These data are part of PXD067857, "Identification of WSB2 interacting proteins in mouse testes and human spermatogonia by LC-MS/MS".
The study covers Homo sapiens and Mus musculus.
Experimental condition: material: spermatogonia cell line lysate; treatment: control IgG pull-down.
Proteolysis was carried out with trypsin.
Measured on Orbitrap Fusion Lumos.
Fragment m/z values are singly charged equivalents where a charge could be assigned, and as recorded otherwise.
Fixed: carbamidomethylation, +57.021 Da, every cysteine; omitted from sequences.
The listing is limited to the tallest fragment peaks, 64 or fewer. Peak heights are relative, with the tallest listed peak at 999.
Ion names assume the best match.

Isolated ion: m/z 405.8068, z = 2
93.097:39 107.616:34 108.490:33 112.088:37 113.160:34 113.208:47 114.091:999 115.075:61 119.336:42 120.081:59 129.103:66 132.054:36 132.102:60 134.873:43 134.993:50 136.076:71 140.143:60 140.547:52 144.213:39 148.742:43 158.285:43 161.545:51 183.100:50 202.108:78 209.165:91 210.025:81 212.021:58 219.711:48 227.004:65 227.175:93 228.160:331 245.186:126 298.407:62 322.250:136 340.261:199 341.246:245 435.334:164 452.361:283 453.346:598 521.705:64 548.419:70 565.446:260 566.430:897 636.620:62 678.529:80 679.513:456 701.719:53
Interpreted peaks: 132.102 is y1 +L; 245.186 is y2 +L; 227.175 is b2 +LL; 340.261 is b3 +L; 453.346 is b4 +L; 566.430 is b5 +L; 679.513 is b6 +L; 114.091 is y1-H2O; 209.165 is b2-H2O; 322.250 is b3-H2O; 435.334 is b4-H2O; 548.419 is b5-H2O
Proposed sequence: LLLLLLL (confidence 0.40)